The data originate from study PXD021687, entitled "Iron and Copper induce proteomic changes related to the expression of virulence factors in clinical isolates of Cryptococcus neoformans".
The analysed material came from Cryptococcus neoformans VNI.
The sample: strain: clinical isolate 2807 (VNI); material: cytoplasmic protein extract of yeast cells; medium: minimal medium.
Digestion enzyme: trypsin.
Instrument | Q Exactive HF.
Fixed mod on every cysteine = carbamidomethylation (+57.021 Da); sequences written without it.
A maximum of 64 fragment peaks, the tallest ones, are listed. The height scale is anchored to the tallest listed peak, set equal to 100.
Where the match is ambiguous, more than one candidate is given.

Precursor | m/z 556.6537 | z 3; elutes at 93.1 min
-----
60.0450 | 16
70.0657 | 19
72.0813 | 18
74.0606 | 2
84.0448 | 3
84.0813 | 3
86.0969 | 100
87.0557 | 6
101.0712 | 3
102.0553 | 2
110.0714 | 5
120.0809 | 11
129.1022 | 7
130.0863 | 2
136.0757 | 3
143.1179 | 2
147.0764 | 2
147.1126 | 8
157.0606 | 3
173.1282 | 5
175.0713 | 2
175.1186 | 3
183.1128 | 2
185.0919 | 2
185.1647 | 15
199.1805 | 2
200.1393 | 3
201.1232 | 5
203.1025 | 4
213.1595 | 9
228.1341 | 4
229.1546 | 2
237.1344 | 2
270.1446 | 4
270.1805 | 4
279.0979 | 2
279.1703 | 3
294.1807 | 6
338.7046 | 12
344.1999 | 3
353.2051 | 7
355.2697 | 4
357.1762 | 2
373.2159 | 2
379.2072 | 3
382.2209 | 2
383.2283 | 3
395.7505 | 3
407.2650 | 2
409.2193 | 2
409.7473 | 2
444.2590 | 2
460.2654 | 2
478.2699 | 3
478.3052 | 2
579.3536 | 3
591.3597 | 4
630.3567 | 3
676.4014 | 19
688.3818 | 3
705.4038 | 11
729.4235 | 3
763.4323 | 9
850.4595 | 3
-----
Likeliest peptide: QLHVINLSSPTAIFK
ID confidence: very high, 99%
Alternative assignments: none
Mods: none
Theoretical neutral mass: 1666.9406 Da
Mass error: -0.8 ppm
Explained intensity: 89%
Bond coverage: 11 of 14
From protein: mRNA export factor (CNAG_06077, J9VY13)
Residues whose order the peaks leave open: Q1-H3, V4-I5
Labelled peaks:
-----
60.0450 | 16 = immonium S
70.0657 | 19 = immonium P
72.0813 | 18 = immonium V
74.0606 | 2 = y1^2+
84.0448 | 3 = immonium Q-NH3
84.0813 | 3 = immonium K-NH3
86.0969 | 100 = immonium L/I
87.0557 | 6 = immonium N
101.0712 | 3 = a1
102.0553 | 2 = unassigned
110.0714 | 5 = immonium H
120.0809 | 11 = immonium F
129.1022 | 7 = y1-H2O
130.0863 | 2 = y1-NH3
136.0757 | 3 = unassigned
143.1179 | 2 = unassigned
147.0764 | 2 = SS-CO internal
147.1126 | 8 = y1
157.0606 | 3 = SS-H2O internal
173.1282 | 5 = LS-CO internal
175.0713 | 2 = SS internal
175.1186 | 3 = unassigned
183.1128 | 2 = LS-H2O internal
185.0919 | 2 = SP internal
185.1647 | 15 = VI-CO internal
199.1805 | 2 = unassigned
200.1393 | 3 = IN-CO internal
201.1232 | 5 = LS internal
203.1025 | 4 = unassigned
213.1595 | 9 = VI internal
228.1341 | 4 = IN internal
229.1546 | 2 = unassigned
237.1344 | 2 = HV internal
270.1446 | 4 = PTA internal
270.1805 | 4 = unassigned
279.0979 | 2 = unassigned
279.1703 | 3 = unassigned
294.1807 | 6 = y2
338.7046 | 12 = y6^2+
344.1999 | 3 = b6-H2O^2+
353.2051 | 7 = b6^2+
355.2697 | 4 = unassigned
357.1762 | 2 = SPTA internal
373.2159 | 2 = y7-H2O^2+
379.2072 | 3 = b3
382.2209 | 2 = y7^2+
383.2283 | 3 = PTAI internal
395.7505 | 3 = unassigned
407.2650 | 2 = y3
409.2193 | 2 = unassigned
409.7473 | 2 = b7^2+
444.2590 | 2 = b8-H2O^2+
460.2654 | 2 = b4-H2O
478.2699 | 3 = unassigned
478.3052 | 2 = y4
579.3536 | 3 = y5
591.3597 | 4 = b5
630.3567 | 3 = unassigned
676.4014 | 19 = y6
688.3818 | 3 = b6-NH3
705.4038 | 11 = b6
729.4235 | 3 = unassigned
763.4323 | 9 = y7
850.4595 | 3 = y8
-----